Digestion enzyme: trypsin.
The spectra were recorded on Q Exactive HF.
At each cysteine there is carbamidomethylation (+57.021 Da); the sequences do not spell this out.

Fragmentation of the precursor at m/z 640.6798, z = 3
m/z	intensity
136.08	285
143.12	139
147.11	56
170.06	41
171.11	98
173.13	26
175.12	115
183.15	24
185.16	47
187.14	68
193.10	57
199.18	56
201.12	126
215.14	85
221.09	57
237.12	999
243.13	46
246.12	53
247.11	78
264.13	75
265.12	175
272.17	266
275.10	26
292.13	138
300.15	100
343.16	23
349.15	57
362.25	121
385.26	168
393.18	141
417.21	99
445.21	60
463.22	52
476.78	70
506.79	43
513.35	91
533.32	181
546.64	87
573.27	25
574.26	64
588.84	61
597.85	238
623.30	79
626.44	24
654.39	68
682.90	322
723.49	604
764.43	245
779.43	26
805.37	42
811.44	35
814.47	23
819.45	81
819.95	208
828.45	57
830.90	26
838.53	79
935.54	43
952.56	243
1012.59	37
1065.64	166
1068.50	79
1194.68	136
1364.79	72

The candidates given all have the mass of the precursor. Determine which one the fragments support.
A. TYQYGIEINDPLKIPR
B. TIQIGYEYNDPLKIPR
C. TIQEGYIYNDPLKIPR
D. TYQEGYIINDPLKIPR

Candidate A: TYQYGIEINDPLKIPR. Matched b and y fragment ions: 20 for A, 11 for B, 11 for C and 16 for D.

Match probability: 99%
Fragment assignments: 136.08 -> imm. Y, 143.12 -> internal GI-CO, 171.11 -> internal GI, 175.12 -> y1, 193.10 -> internal YG-CO, 215.14 -> internal IE-CO, 221.09 -> internal YG, 237.12 -> a2, 243.13 -> internal IE, 247.11 -> b2-H2O, 264.13 -> internal YQ-CO, 265.12 -> b2, 272.17 -> y2, 292.13 -> internal YQ, 300.15 -> internal GIE, 343.16 -> internal IND, 349.15 -> internal QYG, 362.25 -> y6²⁺, 385.26 -> y3, 393.18 -> b3, 463.22 -> internal YGIE, 476.78 -> y8²⁺, 513.35 -> y4, 533.32 -> y9²⁺, 588.84 -> y10-H2O²⁺, 597.85 -> y10²⁺, 626.44 -> y5, 654.39 -> y11²⁺, 682.90 -> y12²⁺, 723.49 -> y6, 764.43 -> y13²⁺, 819.45 -> y14-H2O²⁺, 819.95 -> y14-NH3²⁺, 828.45 -> y14²⁺, 935.54 -> y8-NH3, 952.56 -> y8, 1065.64 -> y9, 1194.68 -> y10, 1364.79 -> y12